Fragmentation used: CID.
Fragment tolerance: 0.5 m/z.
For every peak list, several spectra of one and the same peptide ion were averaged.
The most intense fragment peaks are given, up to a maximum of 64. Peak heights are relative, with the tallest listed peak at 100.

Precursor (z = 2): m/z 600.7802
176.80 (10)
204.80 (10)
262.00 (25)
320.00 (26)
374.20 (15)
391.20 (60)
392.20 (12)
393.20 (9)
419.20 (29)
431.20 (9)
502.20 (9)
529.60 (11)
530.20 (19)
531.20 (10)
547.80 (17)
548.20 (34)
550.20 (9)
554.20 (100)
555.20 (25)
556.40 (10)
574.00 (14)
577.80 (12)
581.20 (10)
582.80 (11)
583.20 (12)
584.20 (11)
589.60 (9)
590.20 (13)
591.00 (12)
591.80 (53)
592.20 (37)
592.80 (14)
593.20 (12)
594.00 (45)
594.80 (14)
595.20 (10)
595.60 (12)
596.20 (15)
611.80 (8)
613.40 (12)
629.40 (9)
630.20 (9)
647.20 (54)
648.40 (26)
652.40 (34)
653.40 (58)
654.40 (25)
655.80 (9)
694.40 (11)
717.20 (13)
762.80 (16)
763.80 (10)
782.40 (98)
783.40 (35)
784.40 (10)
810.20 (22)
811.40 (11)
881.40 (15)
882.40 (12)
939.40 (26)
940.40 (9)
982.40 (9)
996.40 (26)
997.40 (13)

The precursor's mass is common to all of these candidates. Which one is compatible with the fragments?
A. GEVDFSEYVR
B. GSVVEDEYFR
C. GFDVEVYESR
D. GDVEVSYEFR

Select C (GFDVEVYESR). b and y ions with a match: 2 for A, 0 for B, 14 for C and 0 for D.

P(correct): 99%
Ions assigned:
262.00 y2
391.20 y3
554.20 y4
653.40 y5
782.40 y6
881.40 y7
996.40 y8
320.00 b3
419.20 b4
548.20 b5
647.20 b6
810.20 b7
939.40 b8
530.20 b5-H2O
591.80 precursor-H2O^2+
392.20 y3 M+1
555.20 y4 M+1
654.40 y5 M+1
783.40 y6 M+1
940.40 b8 M+1
997.40 y8 M+1